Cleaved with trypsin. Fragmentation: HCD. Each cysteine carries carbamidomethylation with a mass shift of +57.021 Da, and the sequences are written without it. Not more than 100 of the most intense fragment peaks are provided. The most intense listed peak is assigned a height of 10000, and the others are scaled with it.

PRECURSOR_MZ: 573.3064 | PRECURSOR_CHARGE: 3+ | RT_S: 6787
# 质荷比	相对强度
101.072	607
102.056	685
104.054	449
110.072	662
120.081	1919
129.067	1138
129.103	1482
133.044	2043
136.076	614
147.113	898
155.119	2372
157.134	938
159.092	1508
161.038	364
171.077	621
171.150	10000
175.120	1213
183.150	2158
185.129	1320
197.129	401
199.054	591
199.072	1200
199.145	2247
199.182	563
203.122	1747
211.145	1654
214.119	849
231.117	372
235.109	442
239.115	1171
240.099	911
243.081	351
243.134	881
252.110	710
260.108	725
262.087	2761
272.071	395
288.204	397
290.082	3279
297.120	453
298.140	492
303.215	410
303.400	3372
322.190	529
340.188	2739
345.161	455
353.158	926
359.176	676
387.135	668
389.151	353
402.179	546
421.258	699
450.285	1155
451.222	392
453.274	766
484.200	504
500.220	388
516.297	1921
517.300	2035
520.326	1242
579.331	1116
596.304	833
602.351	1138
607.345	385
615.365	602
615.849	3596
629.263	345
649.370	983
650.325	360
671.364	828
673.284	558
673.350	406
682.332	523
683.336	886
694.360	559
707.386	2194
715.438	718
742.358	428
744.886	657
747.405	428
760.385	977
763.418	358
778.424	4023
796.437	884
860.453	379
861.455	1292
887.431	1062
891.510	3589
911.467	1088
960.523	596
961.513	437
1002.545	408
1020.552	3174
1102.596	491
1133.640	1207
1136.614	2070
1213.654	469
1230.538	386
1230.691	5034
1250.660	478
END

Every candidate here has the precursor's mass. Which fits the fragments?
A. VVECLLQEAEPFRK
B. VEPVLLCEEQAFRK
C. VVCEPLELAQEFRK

Option C, VVCEPLELAQEFRK.

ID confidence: very strong, 99%
Ions assigned: 101.072 -> imm(Q), 102.056 -> imm(E), 120.081 -> imm(F), 129.103 -> y1-H2O, 133.044 -> imm(C(cam)), 147.113 -> y1, 171.150 -> a2, 199.145 -> b2, 303.215 -> y2, 340.188 -> internal EPL, 359.176 -> b3, 387.135 -> internal CEP, 389.151 -> internal VCE, 450.285 -> y3, 453.274 -> internal PLEL, 500.220 -> internal CEPL, 579.331 -> y4, 615.849 -> y10^2, 671.364 -> y11-H2O^2, 707.386 -> y5, 760.385 -> y12^2, 778.424 -> y6, 891.510 -> y7, 1002.545 -> y8-H2O, 1020.552 -> y8, 1133.640 -> y9, 1213.654 -> y10-NH3, 1230.691 -> y10